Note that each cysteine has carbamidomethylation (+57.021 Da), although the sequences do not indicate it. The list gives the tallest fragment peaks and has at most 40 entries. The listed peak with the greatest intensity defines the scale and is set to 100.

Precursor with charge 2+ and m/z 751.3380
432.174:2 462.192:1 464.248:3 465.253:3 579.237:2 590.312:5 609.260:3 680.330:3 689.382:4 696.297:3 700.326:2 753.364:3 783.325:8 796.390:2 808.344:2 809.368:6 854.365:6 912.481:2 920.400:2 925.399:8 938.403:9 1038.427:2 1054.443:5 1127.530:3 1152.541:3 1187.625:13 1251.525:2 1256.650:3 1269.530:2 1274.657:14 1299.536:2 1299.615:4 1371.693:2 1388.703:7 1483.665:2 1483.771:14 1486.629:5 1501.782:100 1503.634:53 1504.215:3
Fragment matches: 464.248 -> y4; 680.330 -> y6 +SE; 809.368 -> y7 +E; 938.403 -> y8 +E; 1152.541 -> y9 +K(+86.04); 1299.615 -> y10 +F; 1038.427 -> b8; 920.400 -> y8-H2O
Sequences that fit:
1. SDFK(+86.04)EESEPGYK, 0.40
2. anything else, 0.60
Measured neutral mass: 1500.661 Da

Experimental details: Species sampled: Mus musculus. The sample: material: kidney. Digest: trypsin. The experiment used timsTOF Pro as its mass spectrometer. The peak lists were processed by MaxQuant, which moves fragments of known charge to their 1+ m/z.